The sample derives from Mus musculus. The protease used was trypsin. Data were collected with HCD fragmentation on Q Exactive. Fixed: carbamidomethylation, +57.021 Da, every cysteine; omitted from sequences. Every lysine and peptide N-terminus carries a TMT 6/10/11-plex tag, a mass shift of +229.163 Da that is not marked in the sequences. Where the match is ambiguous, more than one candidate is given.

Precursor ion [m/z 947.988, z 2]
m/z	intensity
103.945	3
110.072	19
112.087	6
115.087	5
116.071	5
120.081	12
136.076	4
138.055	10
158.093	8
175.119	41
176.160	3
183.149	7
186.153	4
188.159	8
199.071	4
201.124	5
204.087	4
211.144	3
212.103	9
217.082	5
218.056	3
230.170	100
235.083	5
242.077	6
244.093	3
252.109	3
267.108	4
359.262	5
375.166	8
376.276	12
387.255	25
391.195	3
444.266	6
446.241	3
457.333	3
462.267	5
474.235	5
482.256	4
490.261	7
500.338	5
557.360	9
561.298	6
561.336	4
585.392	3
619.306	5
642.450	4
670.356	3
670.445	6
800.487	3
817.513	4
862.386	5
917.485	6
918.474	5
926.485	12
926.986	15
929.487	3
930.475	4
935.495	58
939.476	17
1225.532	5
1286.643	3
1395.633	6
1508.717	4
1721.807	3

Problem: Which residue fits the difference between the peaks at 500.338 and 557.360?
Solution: Observed difference: 57.022. Matching residue: glycine (G). Residue mass: 57.021.

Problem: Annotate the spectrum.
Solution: 175.119 y1 +R, 391.195 y3 +TD, 490.261 y4 +V, 619.306 y5 +E, 862.386 y7 +NE, 1225.532 y10 +FSE, 1395.633 y12 +GI, 1508.717 y13 +I, 387.255 b1 +R(cit), 500.338 b2 +I, 557.360 b3 +G, 670.445 b4 +I, 817.513 b5 +F, 158.093 y1-NH3, 800.487 b5-NH3, 359.262 a1, 642.450 a4, 939.476 parent-NH3(2+), 112.087 imm. R-NH3, 120.081 imm. F, 230.170 tag ion

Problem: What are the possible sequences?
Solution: R(cit)IGIFSENEEVTDR, 0.90

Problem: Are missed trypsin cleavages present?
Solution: Count: 0.

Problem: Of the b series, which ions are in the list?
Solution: b1, b2, b3, b4 and b5.